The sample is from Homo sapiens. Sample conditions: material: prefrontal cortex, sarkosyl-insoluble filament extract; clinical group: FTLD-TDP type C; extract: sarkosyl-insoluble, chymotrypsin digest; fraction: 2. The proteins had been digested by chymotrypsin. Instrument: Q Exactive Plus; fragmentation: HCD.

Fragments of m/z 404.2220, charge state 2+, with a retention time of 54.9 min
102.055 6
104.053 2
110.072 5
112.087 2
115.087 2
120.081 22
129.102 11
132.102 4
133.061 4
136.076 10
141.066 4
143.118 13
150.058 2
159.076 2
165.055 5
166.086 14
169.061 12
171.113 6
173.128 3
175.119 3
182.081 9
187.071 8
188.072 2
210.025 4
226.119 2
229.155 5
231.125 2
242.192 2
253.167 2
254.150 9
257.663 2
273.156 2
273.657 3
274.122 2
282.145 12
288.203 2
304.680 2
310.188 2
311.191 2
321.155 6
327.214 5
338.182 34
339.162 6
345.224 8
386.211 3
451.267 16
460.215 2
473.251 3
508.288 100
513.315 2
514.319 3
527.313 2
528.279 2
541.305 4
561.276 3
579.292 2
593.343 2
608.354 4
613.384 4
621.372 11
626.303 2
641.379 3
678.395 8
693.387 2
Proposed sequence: EGLGIRY
Estimated confidence: 0.99
Modified residues: none
Molecular formula: C36H58N10O11
Calculated monoisotopic mass: 806.4287 Da
Explained intensity: 61%
Cleavages seen: 6 of 6
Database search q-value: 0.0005
From protein: Dual specificity protein phosphatase 26 (DUSP26, Q9BV47)
Measured neutral mass: 806.429 Da
Stretches of unproven order: none
Fragment annotation:
m/z 102.055: a1
m/z 112.087: immonium R-NH3
m/z 136.076: immonium Y
m/z 143.118: internal GL-CO
m/z 159.076: a2
m/z 169.061: b2-H2O
m/z 171.113: internal GL
m/z 182.081: y1
m/z 187.071: b2
m/z 282.145: b3-H2O
m/z 304.680: b6-H2O 2+
m/z 311.191: y5 2+
m/z 321.155: y2-NH3
m/z 327.214: internal GIR
m/z 338.182: y2
m/z 451.267: y3
m/z 508.288: y4
m/z 608.354: b6-H2O
m/z 621.372: y5
m/z 678.395: y6